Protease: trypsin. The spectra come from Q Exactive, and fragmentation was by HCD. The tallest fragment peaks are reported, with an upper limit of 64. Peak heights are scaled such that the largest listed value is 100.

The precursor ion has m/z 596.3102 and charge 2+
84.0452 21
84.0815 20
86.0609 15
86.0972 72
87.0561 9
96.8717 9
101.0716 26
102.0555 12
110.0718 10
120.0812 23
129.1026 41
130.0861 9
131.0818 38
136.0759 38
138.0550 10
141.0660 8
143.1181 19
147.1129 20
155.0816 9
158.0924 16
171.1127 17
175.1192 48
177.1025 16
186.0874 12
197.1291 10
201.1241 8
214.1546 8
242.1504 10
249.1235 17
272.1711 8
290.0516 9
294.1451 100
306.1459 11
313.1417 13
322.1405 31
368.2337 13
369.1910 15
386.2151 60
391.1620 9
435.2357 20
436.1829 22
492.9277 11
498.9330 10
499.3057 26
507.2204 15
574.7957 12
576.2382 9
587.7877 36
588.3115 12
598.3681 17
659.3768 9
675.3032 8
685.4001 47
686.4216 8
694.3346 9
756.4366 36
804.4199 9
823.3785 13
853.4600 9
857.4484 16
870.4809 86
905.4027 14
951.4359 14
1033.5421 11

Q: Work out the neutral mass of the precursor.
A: (m/z − 1.00728) × 2 = 1190.606 Da.

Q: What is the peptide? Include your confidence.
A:
* (+57.02)-TYNASVIPNR: 85%

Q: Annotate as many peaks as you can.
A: {"imm L/I": 86.0972, "imm N": 87.0561, "a1": 131.0818, "imm Y": 136.0759, "y1-NH3": 158.0924, "y1": 175.1192, "internal NA": 186.0874, "a2": 294.1451, "b2": 322.1405, "y3-NH3": 369.1910, "y3": 386.2151, "b3": 436.1829, "b4": 507.2204, "b5-H2O": 576.2382, "y5": 598.3681, "y6": 685.4001, "y7": 756.4366, "y8-NH3": 853.4600, "y8": 870.4809, "y9": 1033.5421}